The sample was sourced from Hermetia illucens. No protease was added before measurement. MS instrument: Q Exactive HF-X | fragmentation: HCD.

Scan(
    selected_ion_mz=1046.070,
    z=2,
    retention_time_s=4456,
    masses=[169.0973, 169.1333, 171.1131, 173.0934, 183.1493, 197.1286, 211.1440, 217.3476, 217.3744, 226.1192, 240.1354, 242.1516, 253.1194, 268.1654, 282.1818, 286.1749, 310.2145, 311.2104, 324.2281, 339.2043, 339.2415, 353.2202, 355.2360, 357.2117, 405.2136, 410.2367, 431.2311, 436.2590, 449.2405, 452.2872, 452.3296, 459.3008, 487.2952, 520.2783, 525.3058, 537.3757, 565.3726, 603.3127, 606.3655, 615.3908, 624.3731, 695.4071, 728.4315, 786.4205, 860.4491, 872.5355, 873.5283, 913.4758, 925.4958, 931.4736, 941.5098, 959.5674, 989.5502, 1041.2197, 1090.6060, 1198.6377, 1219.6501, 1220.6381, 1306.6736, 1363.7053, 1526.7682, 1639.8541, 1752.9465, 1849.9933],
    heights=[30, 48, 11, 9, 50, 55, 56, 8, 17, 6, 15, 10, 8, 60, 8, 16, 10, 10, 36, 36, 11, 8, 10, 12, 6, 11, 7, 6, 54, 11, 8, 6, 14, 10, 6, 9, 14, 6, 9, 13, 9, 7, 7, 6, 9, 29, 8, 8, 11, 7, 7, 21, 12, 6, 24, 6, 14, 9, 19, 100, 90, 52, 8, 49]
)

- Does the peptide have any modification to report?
  Yes, the peptide is modified: acetylation on the N-terminus.

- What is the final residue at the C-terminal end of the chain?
  It is leucine or isoleucine (L/I).

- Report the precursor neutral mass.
  First m/z − 1.00728, then × 2: 2090.125 Da.

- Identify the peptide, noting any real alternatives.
  1) (+42.01)-AKPILYGSEMSPAVRAVFL 98%

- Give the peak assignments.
  169.0973	internal PA
171.1131	internal AV
183.1493	internal PI-CO
211.1440	internal PI
242.1516	b2
268.1654	internal PAV
311.2104	a3
324.2281	internal PIL
339.2043	b3
339.2415	internal KPI
452.2872	b4
487.2952	internal PILY
537.3757	a5
565.3726	b5
728.4315	b6
872.5355	y8
925.4958	y17 2+
959.5674	y9
989.5502	y18 2+
1090.6060	y10
1219.6501	y11
1306.6736	y12
1363.7053	y13
1526.7682	y14
1639.8541	y15
1752.9465	y16
1849.9933	y17